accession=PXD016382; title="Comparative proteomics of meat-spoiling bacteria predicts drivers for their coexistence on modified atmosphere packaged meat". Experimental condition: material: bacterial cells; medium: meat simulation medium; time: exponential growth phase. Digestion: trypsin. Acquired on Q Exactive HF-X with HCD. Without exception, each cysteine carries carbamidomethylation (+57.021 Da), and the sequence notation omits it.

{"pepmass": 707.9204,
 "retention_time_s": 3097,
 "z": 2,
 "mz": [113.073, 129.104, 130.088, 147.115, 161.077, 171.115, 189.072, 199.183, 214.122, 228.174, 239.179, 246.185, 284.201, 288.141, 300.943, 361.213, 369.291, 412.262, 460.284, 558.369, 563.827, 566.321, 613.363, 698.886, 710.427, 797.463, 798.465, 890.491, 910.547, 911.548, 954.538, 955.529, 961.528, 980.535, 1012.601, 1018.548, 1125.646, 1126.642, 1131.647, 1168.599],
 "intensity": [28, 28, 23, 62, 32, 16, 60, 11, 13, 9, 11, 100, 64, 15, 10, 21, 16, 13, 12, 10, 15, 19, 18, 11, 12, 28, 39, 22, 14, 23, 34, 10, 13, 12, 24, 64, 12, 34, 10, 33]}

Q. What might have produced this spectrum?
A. IGLIGAGQM(ox)GGALLK
ID confidence: very high, 99%

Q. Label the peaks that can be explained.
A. 129.104 y1-H2O; 130.088 y1-NH3; 147.115 y1; 171.115 b2; 284.201 b3; 558.369 y6; 566.321 y12(2+); 710.427 b8; 890.491 y9; 961.528 y10; 1018.548 y11
Probable co-eluting peptide: GMVNTISHLVDVK, charge 2, m/z 706.89; its peaks: 189.072 b2; 246.185 y2; 288.141 b3; 361.213 y3; 460.284 y4; 797.463 y7; 910.547 y8; 1125.646 y10